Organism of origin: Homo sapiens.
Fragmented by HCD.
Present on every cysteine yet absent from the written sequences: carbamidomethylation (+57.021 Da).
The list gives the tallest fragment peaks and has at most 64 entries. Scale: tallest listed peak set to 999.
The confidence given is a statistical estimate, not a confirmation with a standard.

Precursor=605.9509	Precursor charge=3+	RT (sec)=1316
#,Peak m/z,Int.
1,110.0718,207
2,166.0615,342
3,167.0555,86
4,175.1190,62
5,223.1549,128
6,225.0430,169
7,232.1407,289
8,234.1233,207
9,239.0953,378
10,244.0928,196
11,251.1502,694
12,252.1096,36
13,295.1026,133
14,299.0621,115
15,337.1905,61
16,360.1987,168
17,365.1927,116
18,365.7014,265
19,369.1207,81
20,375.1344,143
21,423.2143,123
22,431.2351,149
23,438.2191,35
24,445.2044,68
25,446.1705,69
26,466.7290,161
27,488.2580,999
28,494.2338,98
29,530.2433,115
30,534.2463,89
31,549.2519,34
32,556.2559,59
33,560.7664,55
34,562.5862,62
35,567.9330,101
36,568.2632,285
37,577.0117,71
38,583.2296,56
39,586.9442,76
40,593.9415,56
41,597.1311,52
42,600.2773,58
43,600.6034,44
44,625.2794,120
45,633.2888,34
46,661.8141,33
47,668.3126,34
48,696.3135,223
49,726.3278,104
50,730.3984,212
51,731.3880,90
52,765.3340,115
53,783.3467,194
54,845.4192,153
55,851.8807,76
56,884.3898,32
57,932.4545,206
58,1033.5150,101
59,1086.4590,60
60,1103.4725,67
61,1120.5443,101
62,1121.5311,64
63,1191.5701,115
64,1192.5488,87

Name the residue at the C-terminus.
Residue: asparagine (N).

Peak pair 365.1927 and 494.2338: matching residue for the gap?
They sit 129.0411 apart, and that matches glutamate (E) (residue mass 129.0426).

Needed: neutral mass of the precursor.
1814.831 Da. Working: subtract the proton mass 1.00728 from the m/z, then multiply by 3.

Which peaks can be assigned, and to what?
| m/z | ion |
|---|---|
| 730.40 | y7 |
| 365.70 | y7^2 |
| 845.42 | y8 +D |
| 423.21 | y8^2 |
| 932.45 | y9 +S |
| 466.73 | y9^2 |
| 1033.52 | y10 +T |
| 1120.54 | y11 +S |
| 560.77 | y11^2 |
| 1191.57 | y12 +A |
| 661.81 | y13^2 +M |
| 726.33 | y14^2 +E |
| 851.88 | y16^2 +HN |
| 251.15 | b2 +IH |
| 365.19 | b3 +N |
| 494.23 | b4 +E |
| 625.28 | b5 +M |
| 696.31 | b6 +A |
| 783.35 | b7 +S |
| 884.39 | b8 +T |
| 1086.46 | b10 +SD |
| 765.33 | b7-H2O |
| 223.15 | a2 |
| 600.28 | parent-NH3^3 |
| 244.09 | internal NE |
| 252.11 | internal HN |
| 375.13 | internal NEM |
| 446.17 | internal NEMA |
| 110.07 | Imm-H |

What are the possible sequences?
IHNEMASTSDKGAQGRN - secure

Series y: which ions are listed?
y7, y8, y9, y10, y11, y12, y13, y14 and y16.

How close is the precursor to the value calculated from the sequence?
Referenced to the computed m/z of 605.9516, the error is -1.1 ppm.